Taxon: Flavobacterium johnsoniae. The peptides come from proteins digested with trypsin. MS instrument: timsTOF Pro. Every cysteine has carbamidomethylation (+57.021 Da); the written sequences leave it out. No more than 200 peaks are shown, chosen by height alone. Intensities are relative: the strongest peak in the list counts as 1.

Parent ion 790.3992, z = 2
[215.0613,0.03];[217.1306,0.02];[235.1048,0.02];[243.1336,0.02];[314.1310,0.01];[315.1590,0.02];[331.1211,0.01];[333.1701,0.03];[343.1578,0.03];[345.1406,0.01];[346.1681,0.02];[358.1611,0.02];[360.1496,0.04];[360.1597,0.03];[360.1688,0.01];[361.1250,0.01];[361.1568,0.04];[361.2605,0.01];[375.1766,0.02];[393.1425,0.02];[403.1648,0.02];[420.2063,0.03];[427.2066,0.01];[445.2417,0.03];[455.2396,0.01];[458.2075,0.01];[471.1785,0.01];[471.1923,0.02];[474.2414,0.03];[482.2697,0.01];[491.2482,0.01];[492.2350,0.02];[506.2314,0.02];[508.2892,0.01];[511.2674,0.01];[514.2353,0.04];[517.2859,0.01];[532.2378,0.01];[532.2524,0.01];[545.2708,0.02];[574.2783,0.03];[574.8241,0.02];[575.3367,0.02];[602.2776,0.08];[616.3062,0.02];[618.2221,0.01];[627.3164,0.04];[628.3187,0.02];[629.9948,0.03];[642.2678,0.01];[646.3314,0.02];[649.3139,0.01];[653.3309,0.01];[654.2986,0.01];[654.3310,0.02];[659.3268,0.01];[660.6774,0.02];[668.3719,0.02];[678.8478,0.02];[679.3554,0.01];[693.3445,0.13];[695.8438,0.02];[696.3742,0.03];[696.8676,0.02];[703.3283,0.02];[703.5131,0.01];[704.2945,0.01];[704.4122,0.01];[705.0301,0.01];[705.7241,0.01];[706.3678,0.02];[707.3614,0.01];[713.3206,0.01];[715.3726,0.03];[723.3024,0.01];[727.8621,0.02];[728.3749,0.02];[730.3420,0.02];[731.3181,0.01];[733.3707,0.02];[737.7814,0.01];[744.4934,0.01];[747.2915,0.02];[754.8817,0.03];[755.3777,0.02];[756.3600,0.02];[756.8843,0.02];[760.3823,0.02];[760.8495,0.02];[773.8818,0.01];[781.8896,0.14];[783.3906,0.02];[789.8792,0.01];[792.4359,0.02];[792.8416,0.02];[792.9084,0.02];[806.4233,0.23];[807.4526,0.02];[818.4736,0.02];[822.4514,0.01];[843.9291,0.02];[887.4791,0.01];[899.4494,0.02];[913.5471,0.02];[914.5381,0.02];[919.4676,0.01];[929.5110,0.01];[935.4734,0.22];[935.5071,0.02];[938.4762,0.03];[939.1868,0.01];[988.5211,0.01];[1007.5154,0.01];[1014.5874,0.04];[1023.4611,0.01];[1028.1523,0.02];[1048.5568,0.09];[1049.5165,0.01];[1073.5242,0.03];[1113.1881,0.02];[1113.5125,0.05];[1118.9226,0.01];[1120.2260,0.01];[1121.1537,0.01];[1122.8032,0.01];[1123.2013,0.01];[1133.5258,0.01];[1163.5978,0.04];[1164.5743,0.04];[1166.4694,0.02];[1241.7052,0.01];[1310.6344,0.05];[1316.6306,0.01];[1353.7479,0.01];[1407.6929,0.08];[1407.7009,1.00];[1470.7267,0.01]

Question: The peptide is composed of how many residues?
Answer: 15 residues long.

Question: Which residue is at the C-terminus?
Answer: Lysine (K).

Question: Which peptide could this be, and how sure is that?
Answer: ATPFDIEITTASGEK
Certainty: 99%
Also possible: none

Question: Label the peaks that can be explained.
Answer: 1407.7009 y13 | 806.4233 y8 | 935.4734 y9 | 781.8896 precursor-NH3 2+ | 693.3445 y7 | 1048.5568 y10 | 1310.6344 y12 | 514.2353 b5-H2O | 627.3164 b6-H2O | 1163.5978 y11 | 360.1597 int. PFD | 715.3726 int. PFDIEI | 420.2063 y4 | 574.2783 y6-H2O | 754.8817 y14 2+ | 628.3187 b6-H2O isotope | 756.3600 b7-H2O | 243.1336 int. IE | 695.8438 y13-NH3 2+ | 755.3777 y14 2+ isotope | 358.1611 int. DIE | 345.1406 int. ASGE | 491.2482 y5 | 532.2378 b5

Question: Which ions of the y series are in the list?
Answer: y4, y5, y7, y8, y9, y10, y11, y12, y13 and y14.

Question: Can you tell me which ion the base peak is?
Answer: The peak at m/z 1407.7009 is y13: the last 13 residues (PFDIEITTASGEK), charge 1+.